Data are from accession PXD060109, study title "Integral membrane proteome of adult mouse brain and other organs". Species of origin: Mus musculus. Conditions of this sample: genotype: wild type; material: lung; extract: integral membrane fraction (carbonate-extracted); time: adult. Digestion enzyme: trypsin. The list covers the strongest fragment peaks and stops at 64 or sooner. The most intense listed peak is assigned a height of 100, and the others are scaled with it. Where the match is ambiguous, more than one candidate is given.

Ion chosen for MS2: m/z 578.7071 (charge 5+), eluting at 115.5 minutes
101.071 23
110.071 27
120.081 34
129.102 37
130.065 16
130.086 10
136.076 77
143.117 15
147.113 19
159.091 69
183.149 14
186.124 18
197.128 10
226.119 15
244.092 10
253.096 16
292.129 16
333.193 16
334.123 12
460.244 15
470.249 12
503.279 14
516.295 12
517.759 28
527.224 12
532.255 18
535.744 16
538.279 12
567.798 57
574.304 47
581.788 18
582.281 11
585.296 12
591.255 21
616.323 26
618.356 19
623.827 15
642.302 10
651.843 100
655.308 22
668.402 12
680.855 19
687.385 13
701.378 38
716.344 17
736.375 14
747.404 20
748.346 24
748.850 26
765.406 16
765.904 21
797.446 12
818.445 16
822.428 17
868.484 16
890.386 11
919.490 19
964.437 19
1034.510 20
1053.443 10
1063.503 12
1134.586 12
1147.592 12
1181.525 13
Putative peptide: RLEGELVAHEPAVQNVLDTAESLRDK (prob. 0.99)
Modified residues: none
Theoretical neutral mass: 2888.4992 Da
Error: -0.0 ppm
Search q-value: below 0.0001
From protein: Spectrin alpha chain, erythrocytic 1 (Spta1, P08032)
Neutral mass: 2888.499 Da
Order not fixed by the main ion series: R1-E5, L6-V7, T19-A20, S22-D25
Fragment assignments:
| m/z | ion |
|---|---|
| 101.071 | immonium Q |
| 110.071 | immonium H |
| 129.102 | y1-H2O |
| 130.086 | y1-NH3 |
| 147.113 | y1 |
| 460.244 | y8^2 |
| 503.279 | b9^2 |
| 517.759 | y9^2 |
| 567.798 | b10^2 |
| 574.304 | y10^2 |
| 585.296 | b5 |
| 616.323 | b11^2 |
| 618.356 | y5 |
| 623.827 | y11^2 |
| 651.843 | b12^2 |
| 680.855 | y12^2 |
| 701.378 | b13^2 |
| 736.375 | y13-NH3^2 |
| 747.404 | y6 |
| 765.406 | b14^2 |
| 765.904 | b14^2 M+1 |
| 797.446 | b7 |
| 822.428 | b15^2 |
| 868.484 | b8 |
| 919.490 | y8 |
| 1034.510 | y9 |
| 1134.586 | b10 |
| 1147.592 | y10 |
Probably co-isolated: YQKPEEYDQLVWM(ox)VVGHQGDHWK, charge 5, m/z 578.48; its peaks: b2 292.129, y2 333.193, y3 470.249, y5 642.302, y8 964.437, b8 1053.443, y9 1063.503